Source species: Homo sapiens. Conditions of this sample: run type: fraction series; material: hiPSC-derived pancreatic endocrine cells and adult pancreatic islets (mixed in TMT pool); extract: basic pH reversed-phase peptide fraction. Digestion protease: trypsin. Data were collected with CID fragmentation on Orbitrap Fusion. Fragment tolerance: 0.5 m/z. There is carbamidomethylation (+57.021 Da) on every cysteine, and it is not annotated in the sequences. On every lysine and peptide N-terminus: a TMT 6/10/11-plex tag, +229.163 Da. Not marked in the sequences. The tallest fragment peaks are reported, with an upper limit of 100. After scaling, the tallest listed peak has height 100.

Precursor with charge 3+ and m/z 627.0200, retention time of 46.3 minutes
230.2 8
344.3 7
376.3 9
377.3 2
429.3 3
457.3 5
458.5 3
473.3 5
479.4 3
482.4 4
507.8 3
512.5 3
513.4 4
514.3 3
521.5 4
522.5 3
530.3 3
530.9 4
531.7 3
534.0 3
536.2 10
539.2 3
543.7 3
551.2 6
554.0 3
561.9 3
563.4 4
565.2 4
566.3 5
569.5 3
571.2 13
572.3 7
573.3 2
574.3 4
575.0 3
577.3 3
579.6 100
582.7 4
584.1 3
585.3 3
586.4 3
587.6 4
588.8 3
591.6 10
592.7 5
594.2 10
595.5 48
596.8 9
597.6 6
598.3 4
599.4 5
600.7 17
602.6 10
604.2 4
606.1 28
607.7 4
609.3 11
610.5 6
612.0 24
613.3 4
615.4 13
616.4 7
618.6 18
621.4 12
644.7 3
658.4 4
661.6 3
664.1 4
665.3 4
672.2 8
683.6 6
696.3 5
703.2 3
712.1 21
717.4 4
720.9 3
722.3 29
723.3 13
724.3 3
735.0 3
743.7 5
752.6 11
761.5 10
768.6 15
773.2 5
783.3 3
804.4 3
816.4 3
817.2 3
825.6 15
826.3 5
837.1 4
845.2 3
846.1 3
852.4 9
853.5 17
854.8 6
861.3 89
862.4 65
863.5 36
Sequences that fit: {"NLGGNKDWCK": "very strong"}
PTMs: only the fixed ones | Chemical formula: C74[13C]12H138N19[15N]3O22S | Precursor mass error: -0.5 ppm | Matched intensity: 24% | Cleavages seen: 6 of 9 | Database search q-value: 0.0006 | Species: Homo sapiens | Order not fixed by the main ion series: N5-D7
Labelled peaks:
- 376.3: y1
- 536.2: y2
- 722.3: y3
- 712.1: y8^2
- 768.6: y9^2
- 571.2: b4
- 579.6: b7^2
- 752.6: b9^2
- 377.3: y1 iso1
- 572.3: b4 iso1
- 723.3: y3 iso1